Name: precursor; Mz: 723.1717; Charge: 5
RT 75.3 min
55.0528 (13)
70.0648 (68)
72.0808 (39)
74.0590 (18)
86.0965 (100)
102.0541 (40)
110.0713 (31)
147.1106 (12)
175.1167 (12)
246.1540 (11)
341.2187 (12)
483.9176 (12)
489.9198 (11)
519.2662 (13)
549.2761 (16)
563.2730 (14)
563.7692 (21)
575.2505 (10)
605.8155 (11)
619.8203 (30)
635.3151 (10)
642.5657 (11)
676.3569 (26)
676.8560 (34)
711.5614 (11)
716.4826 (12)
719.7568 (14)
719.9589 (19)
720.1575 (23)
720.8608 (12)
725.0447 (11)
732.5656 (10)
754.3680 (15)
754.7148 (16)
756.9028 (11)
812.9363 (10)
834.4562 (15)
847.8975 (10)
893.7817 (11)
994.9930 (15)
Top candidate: SGNTFRPEVHLLPPPSEELALNELVTLTC[+57.0215]LAR with a potassium ion in place of a proton (+37.956 Da); the site is not settled - uncertain, 40%
Fragment assignments:
immonium P	70.0648
immonium V	72.0808
immonium T	74.0590
immonium L/I	86.0965
immonium E	102.0541
immonium H	110.0713
y1	175.1167
y2	246.1540
y4	519.2662
b10 2+	563.2730
b11 2+	619.8203
b12 2+	676.3569
b12 2+ isotope	676.8560
precursor-NH3 5+	719.7568
precursor-NH3 5+ isotope	719.9589
precursor-NH3 5+ 2nd isotope	720.1575
y12 2+	720.8608
y14 2+	812.9363
y7	834.4562
b24 3+	893.7817

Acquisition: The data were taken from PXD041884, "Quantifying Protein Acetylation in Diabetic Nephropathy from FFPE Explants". The sample originates from Homo sapiens. The protease used was trypsin. Mass spectrometer: 6550 iFunnel Q-TOF LC/MS. Fragmentation method: CID.